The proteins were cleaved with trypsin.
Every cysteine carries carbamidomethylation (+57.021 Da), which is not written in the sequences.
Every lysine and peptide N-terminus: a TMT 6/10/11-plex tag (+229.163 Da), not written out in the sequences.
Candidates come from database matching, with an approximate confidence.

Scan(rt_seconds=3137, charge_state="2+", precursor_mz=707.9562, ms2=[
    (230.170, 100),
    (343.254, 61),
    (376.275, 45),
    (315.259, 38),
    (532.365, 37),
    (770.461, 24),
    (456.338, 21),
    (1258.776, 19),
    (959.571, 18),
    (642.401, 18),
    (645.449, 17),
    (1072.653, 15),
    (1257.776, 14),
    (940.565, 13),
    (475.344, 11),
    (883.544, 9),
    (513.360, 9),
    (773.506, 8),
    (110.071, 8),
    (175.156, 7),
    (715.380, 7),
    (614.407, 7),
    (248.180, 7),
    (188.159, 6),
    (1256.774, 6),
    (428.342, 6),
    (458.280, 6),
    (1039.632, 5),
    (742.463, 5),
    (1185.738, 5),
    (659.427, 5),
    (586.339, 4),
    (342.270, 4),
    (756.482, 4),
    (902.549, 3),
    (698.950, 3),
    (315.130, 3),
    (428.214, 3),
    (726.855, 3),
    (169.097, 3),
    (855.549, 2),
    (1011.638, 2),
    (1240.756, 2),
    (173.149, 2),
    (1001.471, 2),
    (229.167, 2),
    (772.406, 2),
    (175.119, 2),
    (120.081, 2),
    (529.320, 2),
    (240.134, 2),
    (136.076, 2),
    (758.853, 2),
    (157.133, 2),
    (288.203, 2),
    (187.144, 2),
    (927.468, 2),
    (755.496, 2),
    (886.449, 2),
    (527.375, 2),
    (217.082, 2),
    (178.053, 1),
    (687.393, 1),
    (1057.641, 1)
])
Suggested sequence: IIGEQLGVK
Assignment confidence: 0.99
Mods: only the fixed ones
Chemical formula: C59[13C]8H117N13[15N]2O17
Theoretical neutral mass: 1413.8961 Da
Error: +1.2 ppm
Intensity explained: 77%
Cleavages seen: 8 of 8
Observed mass: 1413.898 Da
Order taken from the database: none
Interpreted peaks:
230.170	intact tag
315.130	GEQ internal
315.259	a(1)
343.254	b(1)
376.275	y(1)
428.214	IGEQ internal
428.342	a(2)
456.338	b(2)
475.344	y(2)
513.360	b(3)
532.365	y(3)
614.407	a(4)
642.401	b(4)
645.449	y(4)
698.950	prec-18(2+)
742.463	a(5)
756.482	y(5)-17
770.461	b(5)
773.506	y(5)
855.549	a(6)
883.544	b(6)
902.549	y(6)
940.565	b(7)
959.571	y(7)
1011.638	a(8)
1039.632	b(8)
1072.653	y(8)